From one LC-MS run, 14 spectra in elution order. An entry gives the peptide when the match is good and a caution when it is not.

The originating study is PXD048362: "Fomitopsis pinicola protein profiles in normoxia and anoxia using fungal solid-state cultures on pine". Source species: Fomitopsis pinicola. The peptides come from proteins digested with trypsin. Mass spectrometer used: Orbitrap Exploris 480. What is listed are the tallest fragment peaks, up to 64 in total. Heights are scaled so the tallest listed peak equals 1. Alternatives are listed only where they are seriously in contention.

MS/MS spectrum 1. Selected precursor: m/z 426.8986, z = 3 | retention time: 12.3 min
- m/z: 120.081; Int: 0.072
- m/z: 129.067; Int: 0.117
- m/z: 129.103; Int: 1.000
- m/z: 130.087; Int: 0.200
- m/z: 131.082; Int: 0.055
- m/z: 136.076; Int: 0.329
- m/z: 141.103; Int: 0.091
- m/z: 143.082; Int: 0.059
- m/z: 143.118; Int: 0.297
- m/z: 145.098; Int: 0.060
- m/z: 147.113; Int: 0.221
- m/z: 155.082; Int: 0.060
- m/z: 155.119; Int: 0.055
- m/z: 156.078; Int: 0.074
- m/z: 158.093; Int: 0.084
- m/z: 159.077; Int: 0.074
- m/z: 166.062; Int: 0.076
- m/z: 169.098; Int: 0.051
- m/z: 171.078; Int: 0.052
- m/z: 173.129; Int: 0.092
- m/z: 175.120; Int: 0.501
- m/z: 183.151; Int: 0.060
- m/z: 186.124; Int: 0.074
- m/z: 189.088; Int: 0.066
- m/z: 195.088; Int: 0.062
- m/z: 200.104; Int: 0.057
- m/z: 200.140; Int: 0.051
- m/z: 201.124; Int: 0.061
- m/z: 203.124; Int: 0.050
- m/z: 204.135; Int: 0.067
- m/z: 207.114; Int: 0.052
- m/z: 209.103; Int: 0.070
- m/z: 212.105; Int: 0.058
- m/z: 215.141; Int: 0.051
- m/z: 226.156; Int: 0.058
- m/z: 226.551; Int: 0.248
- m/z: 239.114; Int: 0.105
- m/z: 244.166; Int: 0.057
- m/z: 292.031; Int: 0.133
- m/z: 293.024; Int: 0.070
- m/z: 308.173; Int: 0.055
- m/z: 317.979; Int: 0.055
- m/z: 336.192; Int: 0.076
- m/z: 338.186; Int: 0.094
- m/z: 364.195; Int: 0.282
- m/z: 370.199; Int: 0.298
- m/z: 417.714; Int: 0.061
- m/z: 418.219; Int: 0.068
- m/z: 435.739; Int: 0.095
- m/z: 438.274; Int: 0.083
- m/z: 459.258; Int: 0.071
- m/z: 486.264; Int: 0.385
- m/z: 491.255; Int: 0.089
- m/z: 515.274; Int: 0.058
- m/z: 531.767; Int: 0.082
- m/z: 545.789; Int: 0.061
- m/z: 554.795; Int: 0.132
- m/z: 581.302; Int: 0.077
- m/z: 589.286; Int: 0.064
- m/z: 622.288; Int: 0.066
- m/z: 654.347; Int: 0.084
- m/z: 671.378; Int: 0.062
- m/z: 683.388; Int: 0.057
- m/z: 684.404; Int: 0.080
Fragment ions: 143.118 a2; 158.093 y1-NH3; 175.120 y1; 308.173 b3; 336.192 y5^2; 338.186 internal VHT; 370.199 y9^3; 435.739 y7^2; 486.264 y8^2; 545.789 y9-H2O^2; 554.795 y9^2; 654.347 y5-NH3; 671.378 y5
Call: AVHTAQPGWRR
Probability: 99%

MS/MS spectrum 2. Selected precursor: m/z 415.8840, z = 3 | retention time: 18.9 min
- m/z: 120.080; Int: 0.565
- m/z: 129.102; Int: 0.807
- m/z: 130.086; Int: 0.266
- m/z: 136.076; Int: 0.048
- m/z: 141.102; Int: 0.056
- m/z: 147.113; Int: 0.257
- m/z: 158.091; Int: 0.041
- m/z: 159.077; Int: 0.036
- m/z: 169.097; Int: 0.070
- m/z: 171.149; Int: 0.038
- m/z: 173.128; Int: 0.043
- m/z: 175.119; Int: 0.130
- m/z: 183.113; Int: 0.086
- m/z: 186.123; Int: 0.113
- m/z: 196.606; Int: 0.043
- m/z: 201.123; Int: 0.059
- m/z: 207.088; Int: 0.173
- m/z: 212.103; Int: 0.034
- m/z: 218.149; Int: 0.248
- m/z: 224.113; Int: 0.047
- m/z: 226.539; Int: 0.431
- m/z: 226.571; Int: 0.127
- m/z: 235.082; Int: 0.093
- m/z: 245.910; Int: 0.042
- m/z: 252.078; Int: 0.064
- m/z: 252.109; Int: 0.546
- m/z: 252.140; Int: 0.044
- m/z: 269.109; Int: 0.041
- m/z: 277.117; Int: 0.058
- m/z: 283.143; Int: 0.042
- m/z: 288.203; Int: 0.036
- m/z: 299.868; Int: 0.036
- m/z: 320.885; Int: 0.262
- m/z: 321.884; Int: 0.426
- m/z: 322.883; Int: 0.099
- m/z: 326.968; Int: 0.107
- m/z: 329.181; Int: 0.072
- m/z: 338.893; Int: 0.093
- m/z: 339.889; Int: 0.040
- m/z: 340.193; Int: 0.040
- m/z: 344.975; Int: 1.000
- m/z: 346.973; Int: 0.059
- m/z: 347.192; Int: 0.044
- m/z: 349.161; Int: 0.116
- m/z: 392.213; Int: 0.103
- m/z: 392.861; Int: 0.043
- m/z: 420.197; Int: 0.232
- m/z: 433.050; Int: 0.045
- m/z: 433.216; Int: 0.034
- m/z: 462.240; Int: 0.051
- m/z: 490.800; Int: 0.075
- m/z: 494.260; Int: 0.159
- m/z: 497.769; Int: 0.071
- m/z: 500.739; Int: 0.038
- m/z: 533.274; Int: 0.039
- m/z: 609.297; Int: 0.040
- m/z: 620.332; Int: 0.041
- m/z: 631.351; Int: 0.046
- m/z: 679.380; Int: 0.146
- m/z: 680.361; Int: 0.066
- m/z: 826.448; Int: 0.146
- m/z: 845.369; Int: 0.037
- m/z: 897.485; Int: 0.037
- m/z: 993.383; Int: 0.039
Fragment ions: 120.080 immonium F; 129.102 y1-H2O; 130.086 y1-NH3; 147.113 y1; 201.123 y2-NH3; 218.149 y2; 224.113 a2; 235.082 b2-NH3; 252.109 b2; 329.181 y3-H2O; 340.193 y6^2; 347.192 y3; 349.161 b3; 420.197 b4; 494.260 y4; 497.769 y9^2; 679.380 y6; 826.448 y7; 897.485 y8
Call: HNPAFGKFEAK
Probability: 99%

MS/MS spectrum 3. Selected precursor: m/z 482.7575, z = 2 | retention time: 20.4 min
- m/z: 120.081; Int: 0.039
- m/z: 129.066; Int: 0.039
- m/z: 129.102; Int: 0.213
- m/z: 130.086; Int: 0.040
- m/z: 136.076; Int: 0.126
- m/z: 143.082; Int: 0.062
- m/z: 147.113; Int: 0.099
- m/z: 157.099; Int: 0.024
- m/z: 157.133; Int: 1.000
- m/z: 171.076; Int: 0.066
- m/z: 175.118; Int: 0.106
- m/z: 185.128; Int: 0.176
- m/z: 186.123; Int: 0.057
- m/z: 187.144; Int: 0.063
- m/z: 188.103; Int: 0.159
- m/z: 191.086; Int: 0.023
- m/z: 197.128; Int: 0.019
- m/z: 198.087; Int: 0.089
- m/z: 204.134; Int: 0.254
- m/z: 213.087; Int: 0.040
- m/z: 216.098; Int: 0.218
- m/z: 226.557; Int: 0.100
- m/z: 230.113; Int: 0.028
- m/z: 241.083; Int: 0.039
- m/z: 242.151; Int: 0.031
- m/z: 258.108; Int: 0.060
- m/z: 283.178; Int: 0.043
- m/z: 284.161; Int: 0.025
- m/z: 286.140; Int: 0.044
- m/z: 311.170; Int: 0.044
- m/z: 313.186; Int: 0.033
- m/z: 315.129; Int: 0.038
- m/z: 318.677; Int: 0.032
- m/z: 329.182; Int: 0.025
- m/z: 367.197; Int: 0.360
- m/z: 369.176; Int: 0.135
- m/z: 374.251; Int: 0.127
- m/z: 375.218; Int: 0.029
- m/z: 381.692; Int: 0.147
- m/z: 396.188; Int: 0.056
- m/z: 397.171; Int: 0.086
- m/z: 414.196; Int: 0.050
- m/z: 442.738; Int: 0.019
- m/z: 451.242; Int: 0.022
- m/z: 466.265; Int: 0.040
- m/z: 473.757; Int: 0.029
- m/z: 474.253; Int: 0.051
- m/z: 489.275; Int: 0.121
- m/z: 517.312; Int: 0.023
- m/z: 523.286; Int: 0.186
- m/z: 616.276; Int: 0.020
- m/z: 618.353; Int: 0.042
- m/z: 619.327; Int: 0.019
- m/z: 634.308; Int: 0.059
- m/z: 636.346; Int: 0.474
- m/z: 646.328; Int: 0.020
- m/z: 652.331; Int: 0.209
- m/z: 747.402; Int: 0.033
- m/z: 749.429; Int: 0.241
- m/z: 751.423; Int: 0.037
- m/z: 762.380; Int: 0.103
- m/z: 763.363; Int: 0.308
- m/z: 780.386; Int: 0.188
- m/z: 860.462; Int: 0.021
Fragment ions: 129.102 y1-H2O; 130.086 y1-NH3; 136.076 immonium Y; 147.113 y1; 157.099 internal GV; 157.133 a2; 185.128 b2; 186.123 y2-H2O; 204.134 y2; 230.113 internal QE-CO; 242.151 internal IQ; 258.108 internal QE; 286.140 internal EGV; 313.186 b3; 315.129 internal QEG; 367.197 y3; 381.692 y7-H2O^2; 414.196 internal QEGV; 466.265 y4; 473.757 p-H2O^2; 523.286 y5; 652.331 y6; 762.380 y7-H2O; 763.363 y7-NH3; 780.386 y7
Call: AIQEGVYGK
Probability: 99%

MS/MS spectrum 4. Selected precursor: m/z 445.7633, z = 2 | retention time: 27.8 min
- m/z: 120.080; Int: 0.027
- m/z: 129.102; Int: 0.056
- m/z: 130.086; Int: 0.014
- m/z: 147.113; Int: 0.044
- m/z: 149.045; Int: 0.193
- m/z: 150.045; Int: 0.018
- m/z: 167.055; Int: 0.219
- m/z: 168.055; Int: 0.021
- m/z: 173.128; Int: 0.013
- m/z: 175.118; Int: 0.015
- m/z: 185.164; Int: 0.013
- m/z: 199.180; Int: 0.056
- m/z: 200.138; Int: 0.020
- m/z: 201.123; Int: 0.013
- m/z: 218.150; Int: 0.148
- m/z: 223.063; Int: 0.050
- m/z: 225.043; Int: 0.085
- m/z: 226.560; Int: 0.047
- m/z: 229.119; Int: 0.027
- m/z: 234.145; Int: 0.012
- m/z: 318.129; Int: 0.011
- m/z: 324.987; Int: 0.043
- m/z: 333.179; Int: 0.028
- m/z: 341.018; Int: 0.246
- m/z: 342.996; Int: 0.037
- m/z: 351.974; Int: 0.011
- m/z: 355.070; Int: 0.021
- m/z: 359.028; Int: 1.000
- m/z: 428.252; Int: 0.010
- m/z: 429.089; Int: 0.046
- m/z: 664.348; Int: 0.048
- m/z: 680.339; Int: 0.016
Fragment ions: 129.102 y1-H2O; 130.086 y1-NH3; 147.113 y1; 199.180 a2; 234.145 y2; 664.348 y6
Call: LISTELSK
Probability: 90%

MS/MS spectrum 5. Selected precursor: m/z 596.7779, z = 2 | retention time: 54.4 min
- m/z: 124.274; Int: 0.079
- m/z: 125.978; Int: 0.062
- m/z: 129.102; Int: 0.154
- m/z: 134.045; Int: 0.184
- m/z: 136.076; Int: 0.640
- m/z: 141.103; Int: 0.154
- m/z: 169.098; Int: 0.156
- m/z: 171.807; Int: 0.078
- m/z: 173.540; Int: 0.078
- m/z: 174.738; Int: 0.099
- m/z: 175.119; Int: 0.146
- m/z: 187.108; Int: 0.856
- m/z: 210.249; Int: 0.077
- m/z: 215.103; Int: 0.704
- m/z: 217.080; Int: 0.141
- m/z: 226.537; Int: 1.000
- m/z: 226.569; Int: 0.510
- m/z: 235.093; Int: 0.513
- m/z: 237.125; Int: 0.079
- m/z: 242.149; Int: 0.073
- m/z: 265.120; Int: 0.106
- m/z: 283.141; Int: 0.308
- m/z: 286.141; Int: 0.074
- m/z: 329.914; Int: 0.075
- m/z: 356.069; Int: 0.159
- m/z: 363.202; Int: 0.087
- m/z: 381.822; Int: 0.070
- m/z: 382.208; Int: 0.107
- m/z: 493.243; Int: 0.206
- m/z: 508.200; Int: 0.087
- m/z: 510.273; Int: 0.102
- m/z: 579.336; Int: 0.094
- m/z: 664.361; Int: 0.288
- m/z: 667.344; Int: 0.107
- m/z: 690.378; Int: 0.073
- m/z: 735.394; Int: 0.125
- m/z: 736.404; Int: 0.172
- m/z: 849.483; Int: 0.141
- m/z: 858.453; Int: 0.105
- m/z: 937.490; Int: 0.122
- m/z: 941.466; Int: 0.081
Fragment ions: 134.045 y1; 136.076 immonium Y; 187.108 a2; 215.103 b2; 217.080 y2-H2O; 235.093 y2; 283.141 internal PAN; 286.141 b3; 382.208 internal PANV; 508.200 y5-H2O; 667.344 b7
Call: DVAPANVGAYTD
Probability: 90%

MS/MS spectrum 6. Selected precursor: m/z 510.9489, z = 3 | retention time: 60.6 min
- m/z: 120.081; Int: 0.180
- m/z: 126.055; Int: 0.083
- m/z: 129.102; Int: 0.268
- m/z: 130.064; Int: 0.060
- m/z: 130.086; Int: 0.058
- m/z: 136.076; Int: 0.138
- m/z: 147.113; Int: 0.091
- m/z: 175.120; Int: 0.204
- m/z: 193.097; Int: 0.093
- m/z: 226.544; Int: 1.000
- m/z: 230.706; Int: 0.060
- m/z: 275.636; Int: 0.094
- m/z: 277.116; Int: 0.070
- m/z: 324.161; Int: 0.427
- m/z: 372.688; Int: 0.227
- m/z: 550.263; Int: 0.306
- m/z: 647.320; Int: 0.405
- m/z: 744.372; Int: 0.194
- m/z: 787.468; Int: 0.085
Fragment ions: 120.081 immonium F; 136.076 immonium Y; 175.120 y1; 275.636 y4^2; 277.116 internal FE; 324.161 y5^2; 372.688 y6^2; 550.263 y4; 647.320 y5; 744.372 y6; 787.468 b7
Call: LKLFEGVPPPYDR
Probability: 90%

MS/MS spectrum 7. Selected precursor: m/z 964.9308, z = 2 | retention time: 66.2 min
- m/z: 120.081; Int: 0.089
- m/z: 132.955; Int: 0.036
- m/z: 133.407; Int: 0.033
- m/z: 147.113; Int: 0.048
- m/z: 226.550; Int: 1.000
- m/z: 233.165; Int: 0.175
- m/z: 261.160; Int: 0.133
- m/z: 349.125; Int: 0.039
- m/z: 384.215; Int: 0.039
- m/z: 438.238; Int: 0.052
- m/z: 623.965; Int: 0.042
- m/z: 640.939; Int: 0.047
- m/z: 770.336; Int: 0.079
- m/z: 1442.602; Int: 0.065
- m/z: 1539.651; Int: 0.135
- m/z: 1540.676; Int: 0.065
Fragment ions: 120.081 immonium F; 147.113 y1; 233.165 a2; 261.160 b2; 438.238 y3; 770.336 y13^2; 1442.602 y12; 1539.651 y13
Call: IFEPADDTTEDAWYQK
Probability: 90%

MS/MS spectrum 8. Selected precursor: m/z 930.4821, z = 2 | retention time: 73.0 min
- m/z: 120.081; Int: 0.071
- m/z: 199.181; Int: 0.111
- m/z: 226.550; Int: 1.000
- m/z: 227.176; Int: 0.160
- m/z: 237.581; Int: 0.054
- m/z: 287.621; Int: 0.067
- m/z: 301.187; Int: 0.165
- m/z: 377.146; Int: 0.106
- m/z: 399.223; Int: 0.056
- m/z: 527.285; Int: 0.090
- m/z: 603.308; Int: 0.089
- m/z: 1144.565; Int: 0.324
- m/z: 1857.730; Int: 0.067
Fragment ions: 120.081 immonium F; 199.181 a2; 227.176 b2; 301.187 y3; 377.146 internal FND; 527.285 y5; 603.308 b5; 1144.565 y11
Call: ILFNDIPAANTYPEPGK
Probability: 90%

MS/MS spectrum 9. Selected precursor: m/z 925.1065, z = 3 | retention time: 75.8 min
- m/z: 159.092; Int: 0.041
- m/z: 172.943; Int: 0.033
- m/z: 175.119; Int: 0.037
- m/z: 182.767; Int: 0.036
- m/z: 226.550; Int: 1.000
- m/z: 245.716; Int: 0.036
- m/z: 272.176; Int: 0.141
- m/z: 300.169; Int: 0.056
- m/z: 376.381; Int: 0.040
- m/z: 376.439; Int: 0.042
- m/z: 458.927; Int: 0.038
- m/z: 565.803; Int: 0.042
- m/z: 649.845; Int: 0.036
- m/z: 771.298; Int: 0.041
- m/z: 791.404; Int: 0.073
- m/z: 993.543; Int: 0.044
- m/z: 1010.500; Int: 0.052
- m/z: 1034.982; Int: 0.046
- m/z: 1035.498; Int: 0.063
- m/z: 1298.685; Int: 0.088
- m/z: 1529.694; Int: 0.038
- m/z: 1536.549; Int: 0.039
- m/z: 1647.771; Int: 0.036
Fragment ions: 159.092 immonium W; 175.119 y1; 272.176 a2; 300.169 b2; 565.803 y10^2; 649.845 y12^2; 791.404 y15^2; 993.543 y9; 1034.982 y19^2; 1298.685 y12
Call: WIAGYNPM[+15.9949]NEPADPAHSGLVALYDR
Probability: 90%

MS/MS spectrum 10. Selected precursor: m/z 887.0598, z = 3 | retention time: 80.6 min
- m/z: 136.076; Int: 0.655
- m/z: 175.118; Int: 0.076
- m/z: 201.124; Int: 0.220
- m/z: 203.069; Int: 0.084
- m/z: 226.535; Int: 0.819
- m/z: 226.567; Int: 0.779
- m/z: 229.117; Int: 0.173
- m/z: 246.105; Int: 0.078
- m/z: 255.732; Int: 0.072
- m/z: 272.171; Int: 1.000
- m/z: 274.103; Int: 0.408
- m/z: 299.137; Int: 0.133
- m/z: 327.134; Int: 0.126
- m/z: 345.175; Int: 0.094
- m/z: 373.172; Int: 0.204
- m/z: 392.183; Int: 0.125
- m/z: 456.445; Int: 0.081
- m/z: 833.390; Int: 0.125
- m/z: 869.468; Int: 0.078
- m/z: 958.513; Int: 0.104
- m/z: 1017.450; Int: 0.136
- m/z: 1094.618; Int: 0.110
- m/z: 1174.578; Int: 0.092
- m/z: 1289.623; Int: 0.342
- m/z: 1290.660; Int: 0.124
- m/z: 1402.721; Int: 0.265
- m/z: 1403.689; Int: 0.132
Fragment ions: 136.076 immonium Y; 175.118 y1; 201.124 a2; 229.117 b2; 272.171 y2; 392.183 b3; 833.390 y7; 1017.450 y17^2
Call: DLYYAPEEPHGYIDYPFSDDPR
Probability: 90%

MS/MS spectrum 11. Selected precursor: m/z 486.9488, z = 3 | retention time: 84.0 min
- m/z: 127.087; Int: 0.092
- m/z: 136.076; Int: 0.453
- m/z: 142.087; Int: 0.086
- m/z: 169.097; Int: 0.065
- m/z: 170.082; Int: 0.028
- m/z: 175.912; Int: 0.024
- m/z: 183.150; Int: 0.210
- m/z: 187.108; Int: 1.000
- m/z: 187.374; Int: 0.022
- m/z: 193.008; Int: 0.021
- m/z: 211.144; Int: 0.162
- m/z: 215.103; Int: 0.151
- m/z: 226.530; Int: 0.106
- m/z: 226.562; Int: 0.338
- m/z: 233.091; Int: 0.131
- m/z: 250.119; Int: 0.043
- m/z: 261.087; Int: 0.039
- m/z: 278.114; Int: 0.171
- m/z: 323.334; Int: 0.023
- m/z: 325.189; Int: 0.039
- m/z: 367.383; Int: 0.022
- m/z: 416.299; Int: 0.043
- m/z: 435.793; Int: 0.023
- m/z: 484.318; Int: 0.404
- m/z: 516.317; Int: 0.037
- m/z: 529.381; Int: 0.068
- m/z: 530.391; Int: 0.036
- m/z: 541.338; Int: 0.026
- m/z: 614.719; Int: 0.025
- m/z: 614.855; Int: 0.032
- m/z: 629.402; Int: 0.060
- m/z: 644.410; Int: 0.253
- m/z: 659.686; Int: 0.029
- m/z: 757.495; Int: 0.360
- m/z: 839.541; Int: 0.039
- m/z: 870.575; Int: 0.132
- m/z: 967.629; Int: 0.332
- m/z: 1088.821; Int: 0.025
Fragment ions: 136.076 immonium Y; 183.150 internal PL-CO; 187.108 a2; 211.144 internal PL; 215.103 b2; 250.119 internal YN-CO; 278.114 internal YN; 325.189 internal NPL; 416.299 y3; 435.793 y7^2; 484.318 y8^2; 529.381 y4; 541.338 y9^2; 644.410 y5; 757.495 y6; 870.575 y7; 967.629 y8
Call: DVYNPLLDLIRK
Probability: 99%

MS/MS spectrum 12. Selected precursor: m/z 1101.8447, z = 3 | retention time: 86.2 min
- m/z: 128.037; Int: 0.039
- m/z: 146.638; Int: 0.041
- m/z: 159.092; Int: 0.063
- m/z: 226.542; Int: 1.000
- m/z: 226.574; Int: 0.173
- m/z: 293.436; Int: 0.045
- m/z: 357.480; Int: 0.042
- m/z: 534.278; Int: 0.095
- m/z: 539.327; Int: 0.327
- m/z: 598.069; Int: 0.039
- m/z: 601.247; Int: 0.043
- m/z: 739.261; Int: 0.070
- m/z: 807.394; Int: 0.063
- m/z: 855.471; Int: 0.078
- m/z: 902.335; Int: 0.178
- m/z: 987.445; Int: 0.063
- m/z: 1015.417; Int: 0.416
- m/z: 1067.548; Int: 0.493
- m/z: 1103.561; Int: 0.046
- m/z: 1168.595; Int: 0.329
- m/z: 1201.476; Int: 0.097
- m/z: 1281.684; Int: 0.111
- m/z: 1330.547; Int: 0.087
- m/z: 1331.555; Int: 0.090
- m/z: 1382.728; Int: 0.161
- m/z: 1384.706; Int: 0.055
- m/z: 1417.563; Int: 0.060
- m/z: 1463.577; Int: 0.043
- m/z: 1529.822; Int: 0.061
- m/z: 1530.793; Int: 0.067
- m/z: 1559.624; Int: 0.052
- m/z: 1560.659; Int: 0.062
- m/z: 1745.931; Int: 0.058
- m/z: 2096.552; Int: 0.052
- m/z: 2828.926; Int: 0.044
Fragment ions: 159.092 immonium W; 534.278 y10^2; 539.327 y5; 601.247 b9^2; 739.261 b6; 855.471 y8; 902.335 b7; 1015.417 b8; 1067.548 y10; 1168.595 y11; 1201.476 b9; 1281.684 y12; 1330.547 b10; 1331.555 b10 13C; 1382.728 y13; 1417.563 b11; 1529.822 y14; 1559.624 b13
Call: HNDDEQYIWESAAGGTFTITPDTTNPPLGR
Probability: 90%

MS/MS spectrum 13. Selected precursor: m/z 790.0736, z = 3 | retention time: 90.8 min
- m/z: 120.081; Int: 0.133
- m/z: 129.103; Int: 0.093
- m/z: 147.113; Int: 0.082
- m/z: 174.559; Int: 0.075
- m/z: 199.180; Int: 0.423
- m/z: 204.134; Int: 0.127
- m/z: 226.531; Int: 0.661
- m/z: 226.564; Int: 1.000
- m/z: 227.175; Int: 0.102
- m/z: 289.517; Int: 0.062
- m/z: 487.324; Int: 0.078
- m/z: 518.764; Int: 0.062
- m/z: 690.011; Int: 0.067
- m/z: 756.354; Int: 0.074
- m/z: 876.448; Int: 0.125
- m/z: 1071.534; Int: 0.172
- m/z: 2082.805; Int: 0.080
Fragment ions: 120.081 immonium F; 129.103 y1-H2O; 147.113 y1; 199.180 a2; 204.134 y2; 227.175 b2; 487.324 y5; 876.448 y15^2
Call: LLSSTDFFDQDLRVEDLGIGK
Probability: 90%

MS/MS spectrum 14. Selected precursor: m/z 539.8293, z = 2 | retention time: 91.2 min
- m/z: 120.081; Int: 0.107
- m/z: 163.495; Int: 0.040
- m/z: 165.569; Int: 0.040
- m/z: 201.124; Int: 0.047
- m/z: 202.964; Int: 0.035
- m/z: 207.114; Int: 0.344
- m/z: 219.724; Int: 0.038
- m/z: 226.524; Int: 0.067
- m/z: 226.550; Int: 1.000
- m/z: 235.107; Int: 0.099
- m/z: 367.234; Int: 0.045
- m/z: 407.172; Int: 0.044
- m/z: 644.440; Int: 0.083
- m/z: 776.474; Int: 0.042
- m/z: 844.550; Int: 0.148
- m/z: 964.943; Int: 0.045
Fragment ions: 120.081 immonium F; 207.114 a2; 235.107 b2; 644.440 y6; 844.550 y8
Call: SFSLLGITIK
Probability: 60%